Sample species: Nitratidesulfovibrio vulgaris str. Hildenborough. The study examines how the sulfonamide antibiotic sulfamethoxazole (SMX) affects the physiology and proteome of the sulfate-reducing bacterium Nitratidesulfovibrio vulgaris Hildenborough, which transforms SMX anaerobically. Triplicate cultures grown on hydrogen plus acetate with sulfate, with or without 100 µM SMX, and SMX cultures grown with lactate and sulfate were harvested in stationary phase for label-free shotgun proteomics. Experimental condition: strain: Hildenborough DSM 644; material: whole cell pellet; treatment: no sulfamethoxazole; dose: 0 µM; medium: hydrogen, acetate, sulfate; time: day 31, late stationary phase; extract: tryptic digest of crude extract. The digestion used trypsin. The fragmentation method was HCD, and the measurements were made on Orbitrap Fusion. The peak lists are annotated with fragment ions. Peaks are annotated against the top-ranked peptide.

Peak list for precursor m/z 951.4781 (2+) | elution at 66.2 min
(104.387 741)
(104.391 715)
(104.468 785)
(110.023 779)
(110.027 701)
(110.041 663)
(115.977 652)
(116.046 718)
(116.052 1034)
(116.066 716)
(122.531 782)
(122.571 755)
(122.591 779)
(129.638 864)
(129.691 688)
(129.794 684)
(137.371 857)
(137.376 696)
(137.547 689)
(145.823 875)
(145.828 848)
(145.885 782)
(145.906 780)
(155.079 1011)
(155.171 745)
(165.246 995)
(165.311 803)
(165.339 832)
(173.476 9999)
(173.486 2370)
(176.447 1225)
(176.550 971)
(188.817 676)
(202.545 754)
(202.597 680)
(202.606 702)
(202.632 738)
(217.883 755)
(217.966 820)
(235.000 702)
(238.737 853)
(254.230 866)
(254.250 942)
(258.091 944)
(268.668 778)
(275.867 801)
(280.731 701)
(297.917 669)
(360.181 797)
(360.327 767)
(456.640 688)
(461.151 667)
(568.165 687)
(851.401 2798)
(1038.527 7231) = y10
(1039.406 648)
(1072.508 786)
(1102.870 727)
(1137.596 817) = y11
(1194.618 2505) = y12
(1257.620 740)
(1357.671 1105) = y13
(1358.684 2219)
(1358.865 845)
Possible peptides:
1. QATLMYGVPYSTTVSGAR [tentative]